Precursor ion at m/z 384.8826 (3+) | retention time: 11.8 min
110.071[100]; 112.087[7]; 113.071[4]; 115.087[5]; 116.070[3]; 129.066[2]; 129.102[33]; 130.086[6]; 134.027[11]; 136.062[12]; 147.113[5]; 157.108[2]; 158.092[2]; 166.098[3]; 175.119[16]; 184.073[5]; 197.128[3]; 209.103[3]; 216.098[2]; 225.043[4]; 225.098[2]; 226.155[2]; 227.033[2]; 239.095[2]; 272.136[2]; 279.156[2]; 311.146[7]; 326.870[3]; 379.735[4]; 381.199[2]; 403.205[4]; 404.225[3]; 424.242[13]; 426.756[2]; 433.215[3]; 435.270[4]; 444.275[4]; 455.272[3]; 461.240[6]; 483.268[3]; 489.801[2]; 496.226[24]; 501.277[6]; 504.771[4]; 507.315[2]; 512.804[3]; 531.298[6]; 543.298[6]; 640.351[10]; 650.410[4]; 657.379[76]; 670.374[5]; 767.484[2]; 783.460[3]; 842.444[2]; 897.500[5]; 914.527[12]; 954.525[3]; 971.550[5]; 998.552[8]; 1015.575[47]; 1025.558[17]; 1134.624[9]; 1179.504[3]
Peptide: HTNLRKNNR
Assignment confidence: 99%
Competing matches: none found
Mods: none | Elemental formula: C46H81N21O14 | Theoretical neutral mass: 1151.6272 Da | Precursor mass error: -1.1 ppm | Matched intensity: 39% | Backbone bonds with an ion: 5 of 8 | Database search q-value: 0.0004 | Protein: Large ribosomal subunit protein uL4 (RPL4, P36578) | Protein positions: 41-49 | Organism: Homo sapiens | Order not fixed by the main ion series: N3-R5
Peak assignments: 110.071: imm(H), 112.087: imm(R-NH3), 157.108: y1-H2O, 158.092: y1-NH3, 175.119: y1, 272.136: y2-NH3, 403.205: y3, 531.298: y4, 670.374: y5-NH3, 783.460: y6-NH3, 897.500: y7-NH3, 914.527: y7, 998.552: y8-NH3, 1015.575: y8

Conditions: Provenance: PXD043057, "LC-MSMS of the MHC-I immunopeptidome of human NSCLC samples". Taxon: Homo sapiens. Experimental condition: material: lung tumor tissue; clinical group: non-small cell lung carcinoma; extract: MHC class I immunoprecipitation (W6/32), eluted peptides. Which protease was used? None; the peptides were measured undigested. For these measurements the instrument was orbitrap.